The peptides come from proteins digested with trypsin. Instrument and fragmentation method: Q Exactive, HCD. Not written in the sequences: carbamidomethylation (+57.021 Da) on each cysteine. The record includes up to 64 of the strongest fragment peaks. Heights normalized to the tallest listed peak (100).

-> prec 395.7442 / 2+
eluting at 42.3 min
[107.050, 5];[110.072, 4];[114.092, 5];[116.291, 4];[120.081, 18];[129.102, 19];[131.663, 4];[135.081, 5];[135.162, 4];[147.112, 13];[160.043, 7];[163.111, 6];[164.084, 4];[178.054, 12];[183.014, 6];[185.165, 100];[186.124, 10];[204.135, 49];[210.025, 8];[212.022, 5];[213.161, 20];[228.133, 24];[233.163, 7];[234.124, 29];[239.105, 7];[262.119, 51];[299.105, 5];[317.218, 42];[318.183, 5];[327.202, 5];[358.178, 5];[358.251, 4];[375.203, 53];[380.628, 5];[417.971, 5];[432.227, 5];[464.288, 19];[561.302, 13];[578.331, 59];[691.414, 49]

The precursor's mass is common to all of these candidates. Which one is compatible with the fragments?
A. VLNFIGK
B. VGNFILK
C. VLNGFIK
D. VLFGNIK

Answer: A (VLNFIGK).

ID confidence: near certain
Ion assignments: 147.112 (y1) | 204.135 (y2) | 317.218 (y3) | 464.288 (y4) | 578.331 (y5) | 691.414 (y6) | 213.161 (b2) | 327.202 (b3) | 129.102 (y1-H2O) | 186.124 (y2-H2O) | 561.302 (y5-NH3) | 185.165 (a2) | 228.133 (int LN) | 234.124 (int NF-CO) | 262.119 (int NF) | 318.183 (int FIG) | 375.203 (int LNF) | 432.227 (int NFIG) | 120.081 (imm(F))